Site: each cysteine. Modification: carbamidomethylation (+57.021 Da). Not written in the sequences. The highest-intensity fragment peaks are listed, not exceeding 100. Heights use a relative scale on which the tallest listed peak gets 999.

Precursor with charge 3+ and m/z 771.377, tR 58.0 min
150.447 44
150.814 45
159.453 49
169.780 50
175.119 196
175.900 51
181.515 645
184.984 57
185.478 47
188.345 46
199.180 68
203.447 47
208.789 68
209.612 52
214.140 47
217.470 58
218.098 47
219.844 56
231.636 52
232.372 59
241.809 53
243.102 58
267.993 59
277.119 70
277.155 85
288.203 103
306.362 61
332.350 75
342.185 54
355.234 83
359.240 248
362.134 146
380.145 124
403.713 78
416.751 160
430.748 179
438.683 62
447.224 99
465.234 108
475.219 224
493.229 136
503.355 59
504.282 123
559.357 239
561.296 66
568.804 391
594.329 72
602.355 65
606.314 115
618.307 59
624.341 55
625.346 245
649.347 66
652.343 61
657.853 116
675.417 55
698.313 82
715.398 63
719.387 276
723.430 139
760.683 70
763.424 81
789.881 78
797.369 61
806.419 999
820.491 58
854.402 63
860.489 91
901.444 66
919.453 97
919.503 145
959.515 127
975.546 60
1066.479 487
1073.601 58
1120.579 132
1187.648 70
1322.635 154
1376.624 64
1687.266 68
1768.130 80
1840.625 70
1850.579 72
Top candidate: ESYILQNAASDNSLSCTVALR
Posterior probability: 99%
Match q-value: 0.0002
Protein: ALA-interacting subunit (CHLRE_06g278300v5, A0A2K3DPF9)
Protein's organism: Chlamydomonas reinhardtii
Annotated peaks: y1 = 175.12 | y2 = 288.20 | int ILQ = 355.23 | y3 = 359.24 | b3-H2O = 362.13 | b3 = 380.15 | y7^2 = 403.71 | a4 = 465.23 | b4-H2O = 475.22 | b4 = 493.23 | y5 = 559.36 | b5 = 606.31 | y11^2 = 618.31 | y6 = 719.39 | y15^2 = 789.88 | y7 = 806.42 | b8-H2O = 901.44 | b8 = 919.45 | y8 = 919.50 | y10 = 1120.58 | y12 = 1322.64

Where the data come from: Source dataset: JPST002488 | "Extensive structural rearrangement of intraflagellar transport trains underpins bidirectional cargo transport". The biological source of the sample is Chlamydomonas reinhardtii. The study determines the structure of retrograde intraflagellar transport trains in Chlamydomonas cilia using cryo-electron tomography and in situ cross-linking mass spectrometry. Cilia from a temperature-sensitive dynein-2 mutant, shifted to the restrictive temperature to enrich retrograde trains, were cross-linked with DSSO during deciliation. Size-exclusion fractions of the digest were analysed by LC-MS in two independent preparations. Digestion of the proteins employed trypsin. Acquisition was done on Orbitrap Eclipse.